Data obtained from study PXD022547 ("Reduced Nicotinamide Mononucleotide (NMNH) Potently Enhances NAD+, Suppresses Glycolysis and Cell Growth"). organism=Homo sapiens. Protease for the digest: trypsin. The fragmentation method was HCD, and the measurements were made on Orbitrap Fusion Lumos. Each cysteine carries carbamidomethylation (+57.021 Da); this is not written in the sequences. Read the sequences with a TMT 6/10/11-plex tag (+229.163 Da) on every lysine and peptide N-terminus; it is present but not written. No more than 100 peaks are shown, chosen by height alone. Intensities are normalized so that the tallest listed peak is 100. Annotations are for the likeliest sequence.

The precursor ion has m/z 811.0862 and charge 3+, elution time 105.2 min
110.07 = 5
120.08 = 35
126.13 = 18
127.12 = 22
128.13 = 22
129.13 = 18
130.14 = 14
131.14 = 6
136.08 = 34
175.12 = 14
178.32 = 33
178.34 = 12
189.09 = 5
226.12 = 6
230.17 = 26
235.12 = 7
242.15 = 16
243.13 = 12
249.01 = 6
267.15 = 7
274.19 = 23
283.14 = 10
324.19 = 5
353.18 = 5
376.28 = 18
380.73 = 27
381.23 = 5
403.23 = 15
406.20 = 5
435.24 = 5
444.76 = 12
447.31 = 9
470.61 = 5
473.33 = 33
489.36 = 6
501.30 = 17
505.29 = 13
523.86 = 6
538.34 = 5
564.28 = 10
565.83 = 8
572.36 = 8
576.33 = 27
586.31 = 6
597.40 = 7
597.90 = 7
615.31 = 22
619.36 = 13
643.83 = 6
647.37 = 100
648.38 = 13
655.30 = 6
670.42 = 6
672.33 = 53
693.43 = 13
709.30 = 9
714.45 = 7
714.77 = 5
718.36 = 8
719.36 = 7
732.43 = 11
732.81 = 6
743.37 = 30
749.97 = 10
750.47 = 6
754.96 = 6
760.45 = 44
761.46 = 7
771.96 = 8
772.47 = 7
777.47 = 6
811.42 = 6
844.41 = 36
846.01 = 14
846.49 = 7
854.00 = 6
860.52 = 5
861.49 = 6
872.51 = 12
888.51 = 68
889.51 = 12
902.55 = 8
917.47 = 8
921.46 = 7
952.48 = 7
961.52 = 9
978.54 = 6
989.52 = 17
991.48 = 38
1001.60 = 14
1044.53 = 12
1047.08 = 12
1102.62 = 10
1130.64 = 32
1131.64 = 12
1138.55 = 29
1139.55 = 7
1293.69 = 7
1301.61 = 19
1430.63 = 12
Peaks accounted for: 175.12 = y_1 | 274.19 = y_2 | 403.23 = y_3 | 615.31 = y_5 | 672.33 = y_6 | 743.37 = y_7 | 844.41 = y_8 | 991.48 = y_9 | 1138.55 = y_10 | 1301.61 = y_11 | 505.29 = b_3 | 576.33 = b_4 | 647.37 = b_5 | 760.45 = b_6 | 888.51 = b_7 | 1001.60 = b_8 | 1130.64 = b_9 | 1293.69 = b_10 | 655.30 = y_6-NH3 | 860.52 = a_7 | 226.12 = int AGP | 242.15 = int LQ | 243.13 = int LE | 406.20 = int LEY | 120.08 = Imm-F | 136.08 = Imm-Y | 230.17 = intact tag | 126.13 = tag reporter | 127.12 = tag reporter | 128.13 = tag reporter | 129.13 = tag reporter | 130.14 = tag reporter | 131.14 = tag reporter | 648.38 = b_5 iso1 | 761.46 = b_6 iso1 | 889.51 = b_7 iso1 | 1131.64 = b_9 iso1 | 1139.55 = y_10 iso1
Peptide: AGFAALQLEYFFTAGPDEVR, probability 0.99
Modifications: only the fixed ones | Formula: C111[13C]4H168N25[15N]O32 | Calculated monoisotopic mass: 2430.2423 Da | Error: -2.3 ppm | Backbone bonds with an ion: 16 of 19 | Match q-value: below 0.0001 | Protein match: Obg-like ATPase 1 (OLA1, Q9NTK5) | Stretches of unproven order: A1-F3, P16-D17